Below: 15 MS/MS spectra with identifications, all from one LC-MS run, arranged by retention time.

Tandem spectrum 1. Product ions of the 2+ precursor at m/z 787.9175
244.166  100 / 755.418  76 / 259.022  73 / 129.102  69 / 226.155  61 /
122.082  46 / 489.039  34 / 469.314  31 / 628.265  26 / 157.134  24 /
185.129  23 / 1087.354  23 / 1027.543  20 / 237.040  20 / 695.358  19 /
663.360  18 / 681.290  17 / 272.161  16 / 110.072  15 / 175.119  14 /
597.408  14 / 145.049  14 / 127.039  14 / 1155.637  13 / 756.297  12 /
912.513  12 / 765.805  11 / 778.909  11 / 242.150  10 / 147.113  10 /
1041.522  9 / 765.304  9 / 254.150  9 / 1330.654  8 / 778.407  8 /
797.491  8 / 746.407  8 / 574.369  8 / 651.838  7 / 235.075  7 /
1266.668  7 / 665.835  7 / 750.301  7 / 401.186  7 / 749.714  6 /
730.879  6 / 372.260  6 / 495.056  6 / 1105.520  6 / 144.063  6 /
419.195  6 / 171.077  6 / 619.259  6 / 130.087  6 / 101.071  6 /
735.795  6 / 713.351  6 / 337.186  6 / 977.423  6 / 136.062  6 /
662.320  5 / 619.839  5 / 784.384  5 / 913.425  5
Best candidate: LASM[Oxidation]KDDAEKPKPK picked at isotope +1 (confidence 99%)
Fragment matches: 147.113 is y1 | 244.166 is y2 | 372.260 is y3 | 469.314 is y4 | 597.408 is y5 | 797.491 is y7 | 912.513 is y8 | 1027.543 is y9 | 1155.637 is y10 | 651.838 is y11(2+) | 695.358 is y12(2+) | 730.879 is y13(2+) | 185.129 is b2 | 272.161 is b3 | 419.195 is b4 | 662.320 is b6 | 977.423 is b9 | 1105.520 is b10 | 1330.654 is b12 | 665.835 is b12(2+) | 129.102 is y1-18 | 130.087 is y1-17 | 226.155 is y2-18 | 619.839 is y11-64(2+) | 663.360 is y12-64(2+) | 254.150 is b3-18 | 401.186 is b4-18 | 713.351 is b7-64 | 784.384 is b8-64 | 913.425 is b9-64 | 1041.522 is b10-64 | 1266.668 is b12-64 | 157.134 is a2 | 755.418 is precursor-64(2+) | 778.407 is precursor-18(2+) | 778.909 is precursor-17(2+)

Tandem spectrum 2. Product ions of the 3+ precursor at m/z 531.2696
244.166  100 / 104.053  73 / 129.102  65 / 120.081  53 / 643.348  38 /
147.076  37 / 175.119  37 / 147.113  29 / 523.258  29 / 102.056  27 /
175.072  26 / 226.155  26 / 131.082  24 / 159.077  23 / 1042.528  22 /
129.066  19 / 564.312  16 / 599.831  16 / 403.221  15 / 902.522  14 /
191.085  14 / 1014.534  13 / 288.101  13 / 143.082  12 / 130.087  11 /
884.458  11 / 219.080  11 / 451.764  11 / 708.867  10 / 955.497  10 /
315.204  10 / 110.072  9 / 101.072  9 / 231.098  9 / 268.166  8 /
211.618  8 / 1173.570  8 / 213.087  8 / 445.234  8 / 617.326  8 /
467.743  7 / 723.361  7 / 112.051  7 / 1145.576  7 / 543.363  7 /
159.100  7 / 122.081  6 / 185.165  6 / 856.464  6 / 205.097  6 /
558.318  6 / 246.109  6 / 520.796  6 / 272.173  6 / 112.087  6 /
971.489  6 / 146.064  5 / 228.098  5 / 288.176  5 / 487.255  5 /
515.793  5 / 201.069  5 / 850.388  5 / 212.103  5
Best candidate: SSMSASASARPTAAAPK picked at isotope +1 (confidence 99%)
Fragment matches: 147.113 is y1 | 244.166 is y2 | 315.204 is y3 | 520.796 is y11(2+) | 564.312 is y12(2+) | 599.831 is y13(2+) | 643.348 is y14(2+) | 708.867 is y15(2+) | 175.072 is b2 | 129.102 is y1-18 | 130.087 is y1-17 | 226.155 is y2-18 | 288.101 is b3-18 | 147.076 is a2 | 228.098 is internal SAS-18 | 246.109 is internal SAS | 104.053 is Imm-M | 112.087 is Imm-R-17

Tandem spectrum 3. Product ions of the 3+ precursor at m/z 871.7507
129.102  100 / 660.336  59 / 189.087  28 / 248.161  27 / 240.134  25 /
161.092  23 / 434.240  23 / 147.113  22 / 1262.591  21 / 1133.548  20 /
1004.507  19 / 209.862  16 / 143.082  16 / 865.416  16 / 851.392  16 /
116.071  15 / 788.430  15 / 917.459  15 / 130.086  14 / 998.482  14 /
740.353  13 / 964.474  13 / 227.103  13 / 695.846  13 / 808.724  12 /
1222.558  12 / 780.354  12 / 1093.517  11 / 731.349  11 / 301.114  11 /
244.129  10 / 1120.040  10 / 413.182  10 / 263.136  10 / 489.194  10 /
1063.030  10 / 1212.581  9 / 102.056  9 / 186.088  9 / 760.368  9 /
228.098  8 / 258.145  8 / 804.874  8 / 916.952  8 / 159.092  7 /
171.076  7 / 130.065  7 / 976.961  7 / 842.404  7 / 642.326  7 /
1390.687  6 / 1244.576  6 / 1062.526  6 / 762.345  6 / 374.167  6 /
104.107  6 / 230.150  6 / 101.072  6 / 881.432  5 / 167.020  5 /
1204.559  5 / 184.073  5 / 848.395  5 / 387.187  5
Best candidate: STGQDKYALEEKEESEKPEWTK picked at isotope +1 (confidence 99%)
Fragment matches: 147.113 is y1 | 248.161 is y2 | 434.240 is y3 | 660.336 is y5 | 788.430 is y6 | 1004.507 is y8 | 1133.548 is y9 | 1262.591 is y10 | 1390.687 is y11 | 695.846 is y11(2+) | 760.368 is y12(2+) | 881.432 is y14(2+) | 916.952 is y15(2+) | 998.482 is y16(2+) | 1062.526 is y17(2+) | 1120.040 is y18(2+) | 1212.581 is y20(2+) | 808.724 is y20(3+) | 842.404 is y21(3+) | 189.087 is b2 | 374.167 is b4 | 489.194 is b5 | 780.354 is b7 | 851.392 is b8 | 964.474 is b9 | 1093.517 is b10 | 1222.558 is b11 | 740.353 is b13(2+) | 804.874 is b14(2+) | 848.395 is b15(2+) | 976.961 is b17(2+) | 129.102 is y1-18 | 130.086 is y1-17 | 230.150 is y2-18 | 116.071 is y2-17(2+) | 642.326 is y5-18 | 1244.576 is y10-18 | 171.076 is b2-18 | 228.098 is b3-18 | 762.345 is b7-18 | 1204.559 is b11-18 | 731.349 is b13-18(2+) | 161.092 is a2 | 865.416 is precursor-18(3+) | 186.088 is internal GQ | 227.103 is internal PE | 240.134 is internal EK-18 | 244.129 is internal DK | 258.145 is internal EK | 301.114 is internal GQD | 387.187 is internal EEK | 413.182 is internal PEW | 101.072 is Imm-Q | 102.056 is Imm-E | 159.092 is Imm-W | 917.459 is y15(2+) iso1 | 1063.030 is y17(2+) iso1

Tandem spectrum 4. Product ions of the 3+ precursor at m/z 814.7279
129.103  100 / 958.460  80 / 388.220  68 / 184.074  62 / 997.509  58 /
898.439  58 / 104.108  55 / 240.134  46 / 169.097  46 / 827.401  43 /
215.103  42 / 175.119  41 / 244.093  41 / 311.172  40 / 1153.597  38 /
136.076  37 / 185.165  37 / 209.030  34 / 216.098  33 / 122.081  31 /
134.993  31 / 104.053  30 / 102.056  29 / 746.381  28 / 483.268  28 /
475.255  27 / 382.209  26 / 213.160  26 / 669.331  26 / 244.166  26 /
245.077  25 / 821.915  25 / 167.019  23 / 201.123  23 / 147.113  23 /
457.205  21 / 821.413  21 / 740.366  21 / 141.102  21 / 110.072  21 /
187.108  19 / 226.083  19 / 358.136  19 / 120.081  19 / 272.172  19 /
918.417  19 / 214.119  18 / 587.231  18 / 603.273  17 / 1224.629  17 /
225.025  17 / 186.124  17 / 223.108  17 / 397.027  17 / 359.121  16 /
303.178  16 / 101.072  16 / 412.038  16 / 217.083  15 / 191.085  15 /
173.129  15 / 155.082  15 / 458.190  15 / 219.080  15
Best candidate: VDENENVTNTTAGVVASAGHSPGSK picked at isotope +1 (confidence 98%)
Fragment matches: 147.113 is y1 | 388.220 is y4 | 475.255 is y5 | 669.331 is y7 | 740.366 is y8 | 827.401 is y9 | 898.439 is y10 | 997.509 is y11 | 1153.597 is y13 | 1224.629 is y14 | 821.413 is y18(2+) | 215.103 is b2 | 458.190 is b4 | 587.231 is b5 | 129.103 is y1-18 | 187.108 is a2 | 216.098 is internal SAG | 358.136 is internal NEN | 359.121 is internal DEN | 457.205 is internal NENV | 102.056 is Imm-E | 110.072 is Imm-H | 821.915 is y18(2+) iso1

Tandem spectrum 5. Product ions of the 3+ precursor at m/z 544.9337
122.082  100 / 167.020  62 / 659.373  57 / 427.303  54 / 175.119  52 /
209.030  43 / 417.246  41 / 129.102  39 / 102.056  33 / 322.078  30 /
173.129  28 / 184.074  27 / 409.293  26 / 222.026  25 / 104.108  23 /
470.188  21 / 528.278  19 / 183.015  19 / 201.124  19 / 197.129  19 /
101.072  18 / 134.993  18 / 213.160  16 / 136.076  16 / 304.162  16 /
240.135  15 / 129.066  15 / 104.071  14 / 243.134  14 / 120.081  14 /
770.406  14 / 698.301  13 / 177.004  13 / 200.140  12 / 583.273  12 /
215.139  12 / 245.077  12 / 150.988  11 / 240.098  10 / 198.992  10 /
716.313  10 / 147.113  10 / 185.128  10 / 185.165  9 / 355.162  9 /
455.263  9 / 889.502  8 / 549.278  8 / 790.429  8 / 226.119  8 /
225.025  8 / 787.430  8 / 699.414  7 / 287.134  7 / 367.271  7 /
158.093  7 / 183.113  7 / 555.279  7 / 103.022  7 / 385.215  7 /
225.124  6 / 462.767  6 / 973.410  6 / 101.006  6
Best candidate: EKDDLDEQIELER picked at isotope +1 (confidence 99%)
Fragment matches: 175.119 is y1 | 304.162 is y2 | 417.246 is y3 | 659.373 is y5 | 787.430 is y6 | 716.313 is b6 | 973.410 is b8 | 158.093 is y1-17 | 287.134 is y2-17 | 528.278 is y4-18 | 770.406 is y6-17 | 385.215 is y6-18(2+) | 240.135 is b2-18 | 355.162 is b3-18 | 470.188 is b4-18 | 583.273 is b5-18 | 698.301 is b6-18 | 102.056 is a1 | 101.072 is Imm-Q

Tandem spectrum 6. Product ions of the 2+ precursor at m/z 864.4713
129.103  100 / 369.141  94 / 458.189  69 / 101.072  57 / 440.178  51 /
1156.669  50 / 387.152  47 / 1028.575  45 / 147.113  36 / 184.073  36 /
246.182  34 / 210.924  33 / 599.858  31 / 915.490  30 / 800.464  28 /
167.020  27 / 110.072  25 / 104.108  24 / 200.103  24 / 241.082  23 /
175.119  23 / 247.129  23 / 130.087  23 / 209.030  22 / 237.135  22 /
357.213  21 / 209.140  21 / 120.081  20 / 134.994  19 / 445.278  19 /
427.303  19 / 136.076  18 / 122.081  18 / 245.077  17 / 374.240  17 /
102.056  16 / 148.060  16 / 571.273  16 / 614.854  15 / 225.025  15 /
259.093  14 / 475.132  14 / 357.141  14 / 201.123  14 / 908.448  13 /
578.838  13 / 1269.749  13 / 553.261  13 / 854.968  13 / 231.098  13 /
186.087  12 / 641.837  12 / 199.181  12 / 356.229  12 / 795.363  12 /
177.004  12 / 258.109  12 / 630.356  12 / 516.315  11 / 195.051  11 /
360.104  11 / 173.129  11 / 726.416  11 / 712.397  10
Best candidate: EEQAIKLDGLNAAQVK picked at isotope +1 (confidence 99%)
Fragment matches: 147.113 is y1 | 246.182 is y2 | 374.240 is y3 | 445.278 is y4 | 516.315 is y5 | 630.356 is y6 | 800.464 is y8 | 915.490 is y9 | 1028.575 is y10 | 1156.669 is y11 | 578.838 is y11(2+) | 1269.749 is y12 | 259.093 is b2 | 387.152 is b3 | 458.189 is b4 | 571.273 is b5 | 641.837 is b12(2+) | 129.103 is y1-18 | 130.087 is y1-17 | 356.229 is y3-18 | 357.213 is y3-17 | 726.416 is y7-17 | 241.082 is b2-18 | 369.141 is b3-18 | 440.178 is b4-18 | 553.261 is b5-18 | 102.056 is a1 | 231.098 is a2 | 854.968 is precursor-18(2+) | 186.087 is internal NA | 200.103 is internal QA | 258.109 is internal EQ | 101.072 is Imm-Q

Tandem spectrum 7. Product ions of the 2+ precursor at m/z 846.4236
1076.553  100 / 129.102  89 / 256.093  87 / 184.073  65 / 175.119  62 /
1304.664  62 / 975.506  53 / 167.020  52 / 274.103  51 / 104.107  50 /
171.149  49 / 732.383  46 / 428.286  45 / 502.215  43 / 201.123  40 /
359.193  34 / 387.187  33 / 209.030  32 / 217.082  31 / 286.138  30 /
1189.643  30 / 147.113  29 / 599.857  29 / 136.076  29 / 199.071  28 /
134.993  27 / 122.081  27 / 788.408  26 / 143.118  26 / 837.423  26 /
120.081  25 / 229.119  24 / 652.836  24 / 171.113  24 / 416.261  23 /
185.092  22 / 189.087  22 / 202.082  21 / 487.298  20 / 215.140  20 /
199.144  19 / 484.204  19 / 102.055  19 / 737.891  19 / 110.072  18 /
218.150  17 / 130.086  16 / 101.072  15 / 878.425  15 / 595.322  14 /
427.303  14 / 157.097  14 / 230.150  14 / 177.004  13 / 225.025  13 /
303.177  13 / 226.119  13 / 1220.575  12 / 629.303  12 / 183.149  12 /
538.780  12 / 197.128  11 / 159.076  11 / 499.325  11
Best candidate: DTGIDITKDNMALQR picked at isotope +1 (confidence 99%)
Fragment matches: 175.119 is y1 | 303.177 is y2 | 416.261 is y3 | 487.298 is y4 | 732.383 is y6 | 975.506 is y8 | 1076.553 is y9 | 538.780 is y9(2+) | 1189.643 is y10 | 595.322 is y10(2+) | 1304.664 is y11 | 652.836 is y11(2+) | 737.891 is y13(2+) | 788.408 is y14(2+) | 217.082 is b2 | 274.103 is b3 | 387.187 is b4 | 502.215 is b5 | 199.071 is b2-18 | 256.093 is b3-18 | 484.204 is b5-18 | 189.087 is a2 | 359.193 is a4 | 143.118 is internal GI-28 | 159.076 is internal TG | 171.113 is internal GI | 197.128 is internal IT-18 | 201.123 is internal ID-28 | 215.140 is internal IT | 229.119 is internal ID | 230.150 is internal TK | 286.138 is internal GID | 101.072 is Imm-Q

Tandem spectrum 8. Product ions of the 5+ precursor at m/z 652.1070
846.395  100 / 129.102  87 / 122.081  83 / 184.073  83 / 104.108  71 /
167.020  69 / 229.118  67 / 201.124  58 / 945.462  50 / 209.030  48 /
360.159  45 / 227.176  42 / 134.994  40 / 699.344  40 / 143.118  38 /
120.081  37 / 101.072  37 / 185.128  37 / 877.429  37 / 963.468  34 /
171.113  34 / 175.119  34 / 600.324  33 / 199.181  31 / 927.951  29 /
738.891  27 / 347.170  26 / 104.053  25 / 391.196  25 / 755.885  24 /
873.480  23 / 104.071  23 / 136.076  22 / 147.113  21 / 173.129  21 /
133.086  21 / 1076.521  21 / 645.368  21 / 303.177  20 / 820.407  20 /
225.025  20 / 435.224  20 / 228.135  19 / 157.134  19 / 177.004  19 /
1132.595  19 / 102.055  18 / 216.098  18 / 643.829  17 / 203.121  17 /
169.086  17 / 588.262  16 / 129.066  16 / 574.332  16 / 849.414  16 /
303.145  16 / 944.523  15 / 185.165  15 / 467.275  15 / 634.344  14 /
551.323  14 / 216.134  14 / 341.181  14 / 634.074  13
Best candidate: SKADGEQQQDGGGAATNELTEVDRDLHEQR picked at isotope +2 (confidence 90%)
Fragment matches: 175.119 is y1 | 303.177 is y2 | 699.344 is y11(2+) | 755.885 is y12(2+) | 820.407 is y13(2+) | 877.429 is y14(2+) | 927.951 is y15(2+) | 963.468 is y16(2+) | 216.134 is b2 | 588.262 is b6 | 101.072 is Imm-Q | 102.055 is Imm-E

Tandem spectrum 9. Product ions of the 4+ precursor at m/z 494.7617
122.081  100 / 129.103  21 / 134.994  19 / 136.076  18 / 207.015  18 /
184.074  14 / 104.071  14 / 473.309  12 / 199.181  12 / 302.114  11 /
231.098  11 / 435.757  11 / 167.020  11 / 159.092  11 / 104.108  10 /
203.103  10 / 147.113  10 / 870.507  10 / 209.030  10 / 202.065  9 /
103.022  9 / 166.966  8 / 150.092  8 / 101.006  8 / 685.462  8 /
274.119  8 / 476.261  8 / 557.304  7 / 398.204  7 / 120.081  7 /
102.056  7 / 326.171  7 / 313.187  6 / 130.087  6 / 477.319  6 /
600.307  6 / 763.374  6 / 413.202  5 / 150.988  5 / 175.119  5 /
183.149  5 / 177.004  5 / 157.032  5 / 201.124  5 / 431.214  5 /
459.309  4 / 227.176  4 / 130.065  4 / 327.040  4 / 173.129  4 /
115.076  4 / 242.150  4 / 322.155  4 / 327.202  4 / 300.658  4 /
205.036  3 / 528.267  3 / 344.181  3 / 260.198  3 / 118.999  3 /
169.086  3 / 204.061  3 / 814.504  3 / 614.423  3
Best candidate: TEISPIDWYPGKDPTKK picked at isotope +1 (confidence 90%)
Fragment matches: 147.113 is y1 | 473.309 is y4 | 870.507 is y8 | 435.757 is y8(2+) | 231.098 is b2 | 344.181 is b3 | 431.214 is b4 | 528.267 is b5 | 129.103 is y1-18 | 130.087 is y1-17 | 326.171 is b3-18 | 413.202 is b4-18 | 203.103 is a2 | 327.202 is internal PTK | 398.204 is internal PGKD | 102.056 is Imm-E | 136.076 is Imm-Y | 159.092 is Imm-W

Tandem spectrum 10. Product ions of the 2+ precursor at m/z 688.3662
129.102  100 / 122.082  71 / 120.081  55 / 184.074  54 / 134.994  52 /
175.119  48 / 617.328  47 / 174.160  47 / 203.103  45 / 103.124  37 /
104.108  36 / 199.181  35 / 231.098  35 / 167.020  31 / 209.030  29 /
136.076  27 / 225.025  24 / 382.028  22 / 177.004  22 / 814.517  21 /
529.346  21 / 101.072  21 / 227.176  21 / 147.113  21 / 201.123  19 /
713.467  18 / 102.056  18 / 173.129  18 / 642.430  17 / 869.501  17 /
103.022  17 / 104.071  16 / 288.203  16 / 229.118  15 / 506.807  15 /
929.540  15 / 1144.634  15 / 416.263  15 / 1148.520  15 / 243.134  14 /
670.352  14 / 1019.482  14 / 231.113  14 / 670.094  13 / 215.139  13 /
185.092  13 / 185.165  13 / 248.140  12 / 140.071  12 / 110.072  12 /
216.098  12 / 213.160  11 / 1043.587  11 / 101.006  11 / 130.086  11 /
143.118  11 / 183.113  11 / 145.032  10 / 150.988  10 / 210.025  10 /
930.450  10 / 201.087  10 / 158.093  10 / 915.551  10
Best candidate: TETNDTALLQLR picked at isotope +1 (confidence 99%)
Fragment matches: 175.119 is y1 | 288.203 is y2 | 416.263 is y3 | 529.346 is y4 | 642.430 is y5 | 713.467 is y6 | 814.517 is y7 | 929.540 is y8 | 1043.587 is y9 | 1144.634 is y10 | 231.098 is b2 | 158.093 is y1-17 | 203.103 is a2 | 101.072 is Imm-Q | 102.056 is Imm-E

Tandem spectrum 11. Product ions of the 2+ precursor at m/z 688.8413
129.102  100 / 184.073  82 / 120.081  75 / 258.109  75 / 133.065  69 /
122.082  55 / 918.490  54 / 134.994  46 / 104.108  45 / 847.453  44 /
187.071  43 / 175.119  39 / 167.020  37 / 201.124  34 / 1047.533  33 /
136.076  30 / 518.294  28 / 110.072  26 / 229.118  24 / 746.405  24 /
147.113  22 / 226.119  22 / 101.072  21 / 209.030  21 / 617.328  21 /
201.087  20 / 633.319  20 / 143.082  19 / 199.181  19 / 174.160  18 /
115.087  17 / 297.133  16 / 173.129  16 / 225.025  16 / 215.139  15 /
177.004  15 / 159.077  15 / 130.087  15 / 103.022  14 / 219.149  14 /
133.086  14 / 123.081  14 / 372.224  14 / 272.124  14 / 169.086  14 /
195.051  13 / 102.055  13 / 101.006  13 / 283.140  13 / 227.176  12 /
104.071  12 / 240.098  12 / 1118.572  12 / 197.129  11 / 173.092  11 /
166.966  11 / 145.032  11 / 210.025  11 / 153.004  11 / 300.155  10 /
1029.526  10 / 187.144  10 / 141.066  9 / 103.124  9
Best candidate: ADAAEATLDELTR picked at isotope +1 (confidence 99%)
Fragment matches: 175.119 is y1 | 518.294 is y4 | 633.319 is y5 | 746.405 is y6 | 847.453 is y7 | 918.490 is y8 | 1047.533 is y9 | 1118.572 is y10 | 187.071 is b2 | 258.109 is b3 | 372.224 is y3-17 | 1029.526 is y9-18 | 240.098 is b3-18 | 159.077 is a2 | 272.124 is internal AAE | 102.055 is Imm-E

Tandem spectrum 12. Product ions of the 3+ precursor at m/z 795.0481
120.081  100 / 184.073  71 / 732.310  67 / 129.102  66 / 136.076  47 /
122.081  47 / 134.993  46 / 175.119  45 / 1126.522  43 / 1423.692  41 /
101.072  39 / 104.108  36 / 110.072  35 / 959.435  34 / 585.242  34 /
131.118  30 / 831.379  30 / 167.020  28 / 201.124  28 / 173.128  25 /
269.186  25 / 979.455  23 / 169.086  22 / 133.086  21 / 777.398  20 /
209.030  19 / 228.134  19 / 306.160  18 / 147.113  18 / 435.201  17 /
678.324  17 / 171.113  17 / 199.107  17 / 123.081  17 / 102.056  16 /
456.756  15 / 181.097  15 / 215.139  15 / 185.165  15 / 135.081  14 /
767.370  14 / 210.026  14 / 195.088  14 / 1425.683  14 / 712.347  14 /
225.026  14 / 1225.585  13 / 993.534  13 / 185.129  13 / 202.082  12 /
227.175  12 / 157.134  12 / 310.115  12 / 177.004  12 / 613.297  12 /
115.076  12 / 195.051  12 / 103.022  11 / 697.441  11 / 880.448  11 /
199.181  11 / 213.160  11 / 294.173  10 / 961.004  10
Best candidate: HGDAGFFVQPTVFSDVKDEMR picked at isotope +1 (confidence 99%)
Fragment matches: 175.119 is y1 | 306.160 is y2 | 435.201 is y3 | 678.324 is y5 | 777.398 is y6 | 979.455 is y8 | 1126.522 is y9 | 1225.585 is y10 | 613.297 is y10(2+) | 1423.692 is y12 | 712.347 is y12(2+) | 195.088 is b2 | 310.115 is b3 | 585.242 is b6 | 732.310 is b7 | 831.379 is b8 | 959.435 is b9 | 767.370 is y13-18(2+) | 101.072 is Imm-Q | 102.056 is Imm-E | 110.072 is Imm-H | 120.081 is Imm-F

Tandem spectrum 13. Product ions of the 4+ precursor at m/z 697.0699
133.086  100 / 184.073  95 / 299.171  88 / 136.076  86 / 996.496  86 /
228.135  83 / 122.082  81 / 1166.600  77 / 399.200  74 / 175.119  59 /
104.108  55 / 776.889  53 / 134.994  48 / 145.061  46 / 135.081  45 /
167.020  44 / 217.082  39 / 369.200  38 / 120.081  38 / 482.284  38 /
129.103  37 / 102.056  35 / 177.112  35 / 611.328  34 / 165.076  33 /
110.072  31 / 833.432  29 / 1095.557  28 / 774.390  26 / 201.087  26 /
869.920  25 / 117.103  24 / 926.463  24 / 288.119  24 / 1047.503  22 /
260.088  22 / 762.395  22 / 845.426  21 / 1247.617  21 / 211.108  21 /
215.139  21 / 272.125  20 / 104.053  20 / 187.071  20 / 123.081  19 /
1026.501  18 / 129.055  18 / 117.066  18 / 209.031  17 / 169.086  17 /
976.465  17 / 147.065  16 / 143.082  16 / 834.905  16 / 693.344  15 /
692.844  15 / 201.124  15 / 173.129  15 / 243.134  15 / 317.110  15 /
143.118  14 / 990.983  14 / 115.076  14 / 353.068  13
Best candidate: SGDGESEAAELADPAHSLAMAYELGHR picked at isotope +1 (confidence 99%)
Fragment matches: 175.119 is y1 | 369.200 is y3 | 482.284 is y4 | 611.328 is y5 | 774.390 is y6 | 845.426 is y7 | 976.465 is y8 | 1047.503 is y9 | 1247.617 is y11 | 692.844 is y12(2+) | 776.889 is y14(2+) | 869.920 is y16(2+) | 926.463 is y17(2+) | 990.983 is y18(2+) | 1026.501 is y19(2+) | 145.061 is b2 | 260.088 is b3 | 317.110 is b4 | 117.066 is a2 | 272.125 is internal EAA | 288.119 is internal SEA | 102.056 is Imm-E | 104.053 is Imm-M | 110.072 is Imm-H | 136.076 is Imm-Y | 693.344 is y12(2+) iso1

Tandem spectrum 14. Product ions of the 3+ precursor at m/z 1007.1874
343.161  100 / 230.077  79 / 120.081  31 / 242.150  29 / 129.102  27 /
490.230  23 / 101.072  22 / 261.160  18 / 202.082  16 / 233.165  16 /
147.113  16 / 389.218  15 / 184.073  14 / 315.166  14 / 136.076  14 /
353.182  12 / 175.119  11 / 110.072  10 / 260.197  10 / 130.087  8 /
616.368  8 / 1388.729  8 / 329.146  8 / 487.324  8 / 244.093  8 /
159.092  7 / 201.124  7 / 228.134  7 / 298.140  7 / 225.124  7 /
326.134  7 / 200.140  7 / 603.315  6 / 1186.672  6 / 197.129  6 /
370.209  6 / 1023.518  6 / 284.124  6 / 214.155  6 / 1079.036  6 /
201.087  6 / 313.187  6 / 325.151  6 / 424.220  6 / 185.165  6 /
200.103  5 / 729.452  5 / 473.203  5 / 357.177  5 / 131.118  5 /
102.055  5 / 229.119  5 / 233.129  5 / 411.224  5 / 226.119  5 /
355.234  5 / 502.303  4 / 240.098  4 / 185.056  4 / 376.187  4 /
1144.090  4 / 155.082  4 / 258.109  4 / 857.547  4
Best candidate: NDIFLQLQAEQDTLSDAEEKIENLIK picked at isotope +2 (confidence 99%)
Fragment matches: 147.113 is y1 | 260.197 is y2 | 487.324 is y4 | 616.368 is y5 | 729.452 is y6 | 857.547 is y7 | 1186.672 is y10 | 1388.729 is y12 | 1023.518 is y18(2+) | 1144.090 is y20(2+) | 230.077 is b2 | 343.161 is b3 | 490.230 is b4 | 603.315 is b5 | 129.102 is y1-18 | 130.087 is y1-17 | 1079.036 is y19-17(2+) | 325.151 is b3-18 | 326.134 is b3-17 | 473.203 is b4-17 | 202.082 is a2 | 315.166 is a3 | 200.103 is internal QA | 200.140 is internal NL-28 | 201.087 is internal AE | 201.124 is internal LS | 214.155 is internal LQ-28 | 228.134 is internal NL | 229.119 is internal DI | 233.165 is internal IF-28 | 240.098 is internal EQ-18 | 242.150 is internal LQ | 244.093 is internal QD | 258.109 is internal EQ | 261.160 is internal IF | 313.187 is internal LQA | 329.146 is internal QAE | 355.234 is internal LQL | 357.177 is internal IEN | 370.209 is internal QLQ | 376.187 is internal DIF | 389.218 is internal FLQ | 502.303 is internal IFLQ | 101.072 is Imm-Q | 102.055 is Imm-E | 120.081 is Imm-F

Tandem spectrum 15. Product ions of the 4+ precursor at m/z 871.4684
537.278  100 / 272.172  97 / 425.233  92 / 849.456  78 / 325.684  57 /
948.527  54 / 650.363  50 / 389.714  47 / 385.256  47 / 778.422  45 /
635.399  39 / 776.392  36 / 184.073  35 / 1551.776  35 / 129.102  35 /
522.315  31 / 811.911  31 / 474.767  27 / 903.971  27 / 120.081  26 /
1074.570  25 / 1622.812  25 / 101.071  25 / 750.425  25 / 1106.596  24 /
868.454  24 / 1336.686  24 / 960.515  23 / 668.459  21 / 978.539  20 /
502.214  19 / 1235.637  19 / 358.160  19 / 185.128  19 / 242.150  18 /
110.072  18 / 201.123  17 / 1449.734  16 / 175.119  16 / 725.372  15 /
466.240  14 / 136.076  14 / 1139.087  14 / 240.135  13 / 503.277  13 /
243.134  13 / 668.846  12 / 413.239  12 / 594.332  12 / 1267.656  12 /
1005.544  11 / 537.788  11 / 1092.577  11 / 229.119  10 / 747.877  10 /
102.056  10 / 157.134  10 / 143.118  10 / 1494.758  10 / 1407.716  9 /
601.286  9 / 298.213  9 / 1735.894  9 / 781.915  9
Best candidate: HGLSAALQAVGSLEDILALAGSATEQEVDLHLPR picked at isotope +1 (confidence 99%)
Fragment matches: 175.119 is y1 | 272.172 is y2 | 385.256 is y3 | 522.315 is y4 | 635.399 is y5 | 750.425 is y6 | 978.539 is y8 | 1106.596 is y9 | 1235.637 is y10 | 1336.686 is y11 | 668.846 is y11(2+) | 1407.716 is y12 | 1494.758 is y13 | 747.877 is y13(2+) | 1551.776 is y14 | 776.392 is y14(2+) | 1622.812 is y15 | 811.911 is y15(2+) | 1735.894 is y16 | 868.454 is y16(2+) | 903.971 is y17(2+) | 960.515 is y18(2+) | 1074.570 is y20(2+) | 1139.087 is y21(2+) | 1267.656 is y24(2+) | 466.240 is b5 | 537.278 is b6 | 650.363 is b7 | 325.684 is b7(2+) | 778.422 is b8 | 389.714 is b8(2+) | 849.456 is b9 | 425.233 is b9(2+) | 948.527 is b10 | 474.767 is b10(2+) | 1005.544 is b11 | 503.277 is b11(2+) | 1092.577 is b12 | 1449.734 is b15 | 725.372 is b15(2+) | 781.915 is b16(2+) | 537.788 is b12-18(2+) | 594.332 is b13-18(2+) | 157.134 is internal AL-28 | 185.128 is internal AL | 201.123 is internal LS | 229.119 is internal DI | 242.150 is internal LQ | 243.134 is internal LE | 298.213 is internal ILA | 358.160 is internal LED | 413.239 is internal DILA | 101.071 is Imm-Q | 102.056 is Imm-E | 110.072 is Imm-H

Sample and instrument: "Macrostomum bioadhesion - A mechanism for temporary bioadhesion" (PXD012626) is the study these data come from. Sample species: Macrostomum lignano. The study identifies the proteins behind temporary adhesion in the flatworm Macrostomum lignano. Adhesive footprints from intact and tail-amputated worms, deglycosylated tail tissue, and lectin PNA pull-downs with blocked-lectin controls were analysed by LC-MS/MS after digestion with different proteases. Sample details: strain: DV1. Proteins were subjected to digestion with trypsin. Fragment spectra were generated by HCD and measured on Q Exactive.